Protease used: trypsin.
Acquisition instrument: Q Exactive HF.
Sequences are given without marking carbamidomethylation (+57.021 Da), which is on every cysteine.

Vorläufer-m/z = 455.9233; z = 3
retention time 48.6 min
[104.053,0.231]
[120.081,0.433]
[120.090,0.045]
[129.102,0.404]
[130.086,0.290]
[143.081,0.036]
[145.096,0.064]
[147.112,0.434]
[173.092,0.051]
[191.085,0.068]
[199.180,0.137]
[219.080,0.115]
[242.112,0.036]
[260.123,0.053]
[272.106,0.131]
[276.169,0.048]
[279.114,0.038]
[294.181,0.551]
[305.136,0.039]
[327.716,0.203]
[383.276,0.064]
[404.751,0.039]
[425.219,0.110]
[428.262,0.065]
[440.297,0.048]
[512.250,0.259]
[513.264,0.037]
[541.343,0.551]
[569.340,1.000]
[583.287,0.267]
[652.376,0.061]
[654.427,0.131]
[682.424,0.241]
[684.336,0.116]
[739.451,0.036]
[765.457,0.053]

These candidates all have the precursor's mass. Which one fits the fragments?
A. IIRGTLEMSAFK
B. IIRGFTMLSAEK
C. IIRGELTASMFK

C
Compare the matched b and y ions: 8 for A, 3 for B and 10 for C.

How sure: very high
Ion assignments:
y1 147.112
y2 294.181
y3 425.219
y4 512.250
y5 583.287
y6 684.336
b3 383.276
b4 440.297
b5 569.340
b6 682.424
y1-H2O 129.102
y1-NH3 130.086
b5-H2O++ 276.169
b7-H2O 765.457
a2 199.180
a5 541.343
a6 654.427
internal TA-CO 145.096
internal TA 173.092
internal SM-CO 191.085
internal SM 219.080
internal TAS-H2O 242.112
internal TAS 260.123
internal MF 279.114
Imm-M 104.053
Imm-F 120.081